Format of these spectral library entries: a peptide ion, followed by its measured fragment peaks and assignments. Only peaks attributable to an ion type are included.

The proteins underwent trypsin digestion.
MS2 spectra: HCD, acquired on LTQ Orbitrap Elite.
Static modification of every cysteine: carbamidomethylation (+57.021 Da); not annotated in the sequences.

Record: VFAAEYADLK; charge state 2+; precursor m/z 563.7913
(120.081, 34) = imm(F);
(129.102, 2) = y1-H2O;
(136.075, 2) = imm(Y);
(143.081, 2) = internal-AA;
(147.112, 3) = y1;
(191.117, 5) = internal-FA-CO;
(201.087, 1) = internal-AE;
(219.114, 5) = internal-FA;
(219.149, 69) = a2;
(247.144, 34) = b2;
(260.196, 10) = y2;
(272.123, 3) = internal-AAE;
(290.149, 3) = internal-FAA;
(300.154, 1) = internal-ADL;
(318.181, 11) = b3;
(350.133, 3) = internal-YAD;
(364.151, 1) = internal-AEY;
(375.223, 6) = y3;
(389.220, 1) = b4;
(446.260, 6) = y4;
(479.177, 2) = internal-EYAD;
(514.259, 2) = y9++;
(609.323, 16) = y5;
(720.351, 3) = y6-H2O;
(738.365, 17) = y6;
(809.403, 39) = y7;
(862.429, 1) = y8-H2O;
(880.439, 100) = y8;
(1027.508, 24) = y9
How sure: 0.99